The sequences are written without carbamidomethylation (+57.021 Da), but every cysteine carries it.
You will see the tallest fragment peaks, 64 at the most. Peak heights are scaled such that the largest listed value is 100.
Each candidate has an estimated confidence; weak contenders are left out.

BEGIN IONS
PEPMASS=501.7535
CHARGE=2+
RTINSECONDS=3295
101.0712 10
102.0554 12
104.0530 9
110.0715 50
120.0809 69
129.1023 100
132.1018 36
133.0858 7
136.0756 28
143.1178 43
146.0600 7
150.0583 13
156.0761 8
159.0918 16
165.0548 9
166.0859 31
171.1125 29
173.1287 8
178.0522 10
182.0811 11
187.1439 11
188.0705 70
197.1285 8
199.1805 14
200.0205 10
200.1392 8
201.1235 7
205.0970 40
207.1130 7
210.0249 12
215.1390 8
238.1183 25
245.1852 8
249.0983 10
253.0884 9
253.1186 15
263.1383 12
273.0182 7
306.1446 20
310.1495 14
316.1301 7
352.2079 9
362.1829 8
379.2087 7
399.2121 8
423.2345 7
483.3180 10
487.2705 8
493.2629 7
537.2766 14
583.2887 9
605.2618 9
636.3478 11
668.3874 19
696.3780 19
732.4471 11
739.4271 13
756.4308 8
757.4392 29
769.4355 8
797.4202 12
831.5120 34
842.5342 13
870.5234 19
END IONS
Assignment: TAHLNVNSF (high)
Formula: C44H67N13O14; Theoretical neutral mass: 1001.4930 Da; Precursor mass error: -0.6 ppm; Matched intensity: 19%; Bond coverage: 6 of 8; Protein: Monofunctional C1-tetrahydrofolate synthase, mitochondrial (MTHFD1L, Q6UB35); Precursor neutral mass: 1001.492 Da; Residues whose order the peaks leave open: T1-H3
Peaks accounted for: imm(H) = 110.0715; imm(F) = 120.0809; y1 = 166.0859; y2 = 253.1186; b3 = 310.1495; b4 = 423.2345; b5 = 537.2766; b6 = 636.3478

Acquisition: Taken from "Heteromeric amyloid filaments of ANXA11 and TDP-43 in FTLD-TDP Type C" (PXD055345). Source organism: Homo sapiens. The sample: material: prefrontal cortex, sarkosyl-insoluble filament extract; clinical group: FTLD-TDP type C; extract: sarkosyl-insoluble, chymotrypsin digest; fraction: 3. The peptides result from digestion with chymotrypsin. Setup: Q Exactive Plus, HCD.